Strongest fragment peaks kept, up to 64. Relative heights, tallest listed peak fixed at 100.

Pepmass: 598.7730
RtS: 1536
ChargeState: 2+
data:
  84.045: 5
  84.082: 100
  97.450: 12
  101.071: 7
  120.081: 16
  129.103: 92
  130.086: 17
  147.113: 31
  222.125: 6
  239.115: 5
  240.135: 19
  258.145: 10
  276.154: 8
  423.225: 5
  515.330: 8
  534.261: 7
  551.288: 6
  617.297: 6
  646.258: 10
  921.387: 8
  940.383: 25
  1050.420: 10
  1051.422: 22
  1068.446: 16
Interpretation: KQNC[Carbamidomethyl]DQFEK [99%]
Mods: carbamidomethylation on C4; Molecular formula: C49H77N15O18S; Calculated monoisotopic mass: 1195.5292 Da; Precursor error: +1.9 ppm; Bond coverage: 6 of 8; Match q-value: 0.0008; Protein: Albumin (ALB, P02769); Measured neutral mass: 1195.531 Da; Termini: one end was not made by the enzyme; Order not fixed by the main ion series: N3-D5
Fragment matches: 84.05 -> immonium E-H2O, 84.08 -> immonium K-NH3, 101.07 -> immonium Q, 120.08 -> immonium F, 129.10 -> y1-H2O, 130.09 -> y1-NH3, 147.11 -> y1, 240.14 -> b2-NH3, 258.15 -> y2-H2O, 276.15 -> y2, 423.23 -> y3, 534.26 -> y4-NH3, 551.29 -> y4, 646.26 -> b5, 921.39 -> b7, 940.38 -> y7, 1050.42 -> b8, 1051.42 -> y8-NH3, 1068.45 -> y8

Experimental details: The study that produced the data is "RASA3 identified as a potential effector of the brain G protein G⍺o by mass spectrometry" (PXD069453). Species: Mus musculus. Sample details: material: whole brain lysate immunoprecipitate; treatment: anti-Gαo IP, GTPγS; dose: 100 µM nucleotide; extract: gel plug in-gel tryptic digest. Digestion was done with trypsin. Run on Q Exactive Plus.